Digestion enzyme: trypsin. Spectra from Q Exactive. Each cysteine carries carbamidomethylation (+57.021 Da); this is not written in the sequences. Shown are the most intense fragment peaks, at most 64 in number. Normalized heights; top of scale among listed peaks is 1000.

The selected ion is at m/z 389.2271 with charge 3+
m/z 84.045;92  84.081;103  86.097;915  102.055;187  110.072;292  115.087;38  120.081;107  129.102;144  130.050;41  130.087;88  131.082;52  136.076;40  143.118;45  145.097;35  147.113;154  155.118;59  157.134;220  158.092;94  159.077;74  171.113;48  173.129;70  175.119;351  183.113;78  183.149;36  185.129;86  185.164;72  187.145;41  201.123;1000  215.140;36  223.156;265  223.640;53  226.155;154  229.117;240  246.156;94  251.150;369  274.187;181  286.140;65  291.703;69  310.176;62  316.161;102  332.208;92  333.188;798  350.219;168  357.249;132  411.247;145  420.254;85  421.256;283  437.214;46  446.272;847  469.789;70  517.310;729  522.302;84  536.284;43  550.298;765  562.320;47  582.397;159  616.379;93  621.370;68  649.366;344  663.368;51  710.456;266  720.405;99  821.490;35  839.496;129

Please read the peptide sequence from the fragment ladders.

The neutral mass calculated from the precursor m/z 389.2271 and charge 3+ is 1164.659 Da.

y ladder, starting at 19.018 for water plus a proton, read from the C-terminus:
y1 175.119: +156.101 = R
y2 246.156: +71.037 = A
y3 333.188: +87.032 = S
y4 446.272: +113.084 = L/I
y5 517.310: +71.038 = A
y6 616.379: +99.069 = V
Step from the final y ion to the whole peptide (MH+): 549.29 = an unread stretch

For the b series, read from the N-terminus and start from a proton (1.007):
b2 251.150: +250.143 = perhaps H + L/I (order unknown)
b3 350.219: +99.069 = V
b4 421.256: +71.037 = A
b5 550.298: +129.042 = E
b6 649.366: +99.068 = V
b7 720.405: +71.039 = A

From these steps alone: [250.143 Da]VAEVALSAR. Each L may be isoleucine.

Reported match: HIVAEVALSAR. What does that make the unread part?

Gap 250.143 -> HI (250.143)
Its calculated mass is 1164.662 Da, and the precursor gives 1164.659.

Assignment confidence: 99%
Fragment annotation: 201.12 internal LS, 86.10 L/I immonium, 446.27 y4, 333.19 y3, 550.30 b5, 517.31 y5, 251.15 b2, 175.12 y1, 649.37 b6, 110.07 H immonium, 421.26 b4, 223.16 a2, 229.12 internal EV, 157.13 internal AL-CO, 102.06 E immonium, 350.22 b3, 316.16 y3-NH3, 720.41 b7, 158.09 y1-NH3, 246.16 y2, 616.38 y6, 332.21 b3-H2O, 84.05 E-H2O immonium, 185.13 internal AL, 522.30 a5, 183.11 internal LS-H2O, 159.08 internal SA, 173.13 internal LS-CO, 621.37 a6, 223.64 y4²⁺, 131.08 internal SA-CO, 171.11 internal VA, 143.12 internal VA-CO